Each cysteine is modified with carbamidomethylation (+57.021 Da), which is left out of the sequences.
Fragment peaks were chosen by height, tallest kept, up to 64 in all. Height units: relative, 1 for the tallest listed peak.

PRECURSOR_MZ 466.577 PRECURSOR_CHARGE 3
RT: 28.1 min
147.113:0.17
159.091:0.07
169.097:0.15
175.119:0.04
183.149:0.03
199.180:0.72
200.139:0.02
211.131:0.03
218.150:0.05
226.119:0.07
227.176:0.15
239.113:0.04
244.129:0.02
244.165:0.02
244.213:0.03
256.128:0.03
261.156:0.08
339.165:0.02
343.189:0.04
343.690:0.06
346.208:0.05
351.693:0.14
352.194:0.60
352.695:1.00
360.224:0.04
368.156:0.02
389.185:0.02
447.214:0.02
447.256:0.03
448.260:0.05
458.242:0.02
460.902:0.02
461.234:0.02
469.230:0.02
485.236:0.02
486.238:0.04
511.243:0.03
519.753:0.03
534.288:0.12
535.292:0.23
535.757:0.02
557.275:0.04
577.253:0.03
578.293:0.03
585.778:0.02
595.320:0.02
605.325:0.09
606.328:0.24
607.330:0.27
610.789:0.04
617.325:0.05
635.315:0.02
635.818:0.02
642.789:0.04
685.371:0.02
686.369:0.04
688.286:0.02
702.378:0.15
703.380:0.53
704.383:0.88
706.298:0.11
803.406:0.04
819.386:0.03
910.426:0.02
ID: KVTHEWEQVNK
Est. probability: 90%
PTMs: none
Elemental formula: C62H96N18O19
Calculated monoisotopic mass: 1396.7099 Da
Bond coverage: 7 of 10
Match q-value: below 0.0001
Residues the ladder does not order: T3-E5, E7-Q8
Labelled peaks:
y1 147.113
y2 261.156
y3 360.224
y5 617.325
y6 803.406
y9^2 585.778
y10^2 635.315
b5 595.320
b8^2 519.753
y2-17 244.129
b5-17 578.293
b7-17^2 447.214
b8-17^2 511.243
prec-17^3 460.902
imm. W 159.091
prec-17^3 13C 461.234
y10^2 13C 635.818

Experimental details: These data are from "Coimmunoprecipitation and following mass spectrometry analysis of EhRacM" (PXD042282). Organism of origin: Entamoeba histolytica HM-1:IMSS. Protease: trypsin. Acquisition instrument: Orbitrap Fusion Lumos.